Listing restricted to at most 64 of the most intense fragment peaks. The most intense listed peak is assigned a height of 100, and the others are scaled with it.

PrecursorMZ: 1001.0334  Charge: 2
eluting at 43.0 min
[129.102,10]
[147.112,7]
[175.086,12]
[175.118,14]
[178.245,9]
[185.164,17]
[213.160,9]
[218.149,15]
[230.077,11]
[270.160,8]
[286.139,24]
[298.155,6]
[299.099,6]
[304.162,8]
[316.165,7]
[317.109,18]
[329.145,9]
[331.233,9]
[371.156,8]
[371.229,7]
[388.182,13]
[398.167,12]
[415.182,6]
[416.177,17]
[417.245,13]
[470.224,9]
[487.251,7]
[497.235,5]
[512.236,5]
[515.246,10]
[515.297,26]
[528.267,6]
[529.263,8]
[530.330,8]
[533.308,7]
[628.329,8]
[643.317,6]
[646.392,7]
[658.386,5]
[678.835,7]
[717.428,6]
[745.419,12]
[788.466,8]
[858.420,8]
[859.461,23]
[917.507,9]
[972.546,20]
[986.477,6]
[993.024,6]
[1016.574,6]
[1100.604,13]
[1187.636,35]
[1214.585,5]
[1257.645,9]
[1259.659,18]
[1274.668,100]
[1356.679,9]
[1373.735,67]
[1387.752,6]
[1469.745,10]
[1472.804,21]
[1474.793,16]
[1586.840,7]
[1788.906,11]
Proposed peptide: LVSN[Deamidated]NVVSSQLNSQIIER
How sure: 75%
Other candidates: LVSNN[Deamidated]VVSSQLNSQIIER 20%
Observed mass: 2000.052 Da
Peak annotations for the first candidate:
m/z 175.118: y1
m/z 304.162: y2
m/z 417.245: y3
m/z 530.330: y4
m/z 658.386: y5
m/z 745.419: y6
m/z 859.461: y7
m/z 972.546: y8
m/z 1100.604: y9
m/z 1187.636: y10
m/z 1274.668: y11
m/z 1373.735: y12
m/z 1472.804: y13
m/z 1586.840: y14
m/z 1788.906: y16
m/z 213.160: b2
m/z 529.263: b5
m/z 628.329: b6
m/z 1257.645: y11-NH3
m/z 512.236: b5-NH3
m/z 185.164: a2
m/z 230.077: int N[Deamidated]N
m/z 299.099: int SN[Deamidated]N-H2O
m/z 317.109: int SN[Deamidated]N
m/z 329.145: int N[Deamidated]NV
m/z 416.177: int VSN[Deamidated]N

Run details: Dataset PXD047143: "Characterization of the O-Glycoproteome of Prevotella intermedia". The biological source of the sample is Prevotella intermedia ATCC 25611 = DSM 20706. Digestion protease: trypsin. Instrument of acquisition: Orbitrap Fusion Lumos.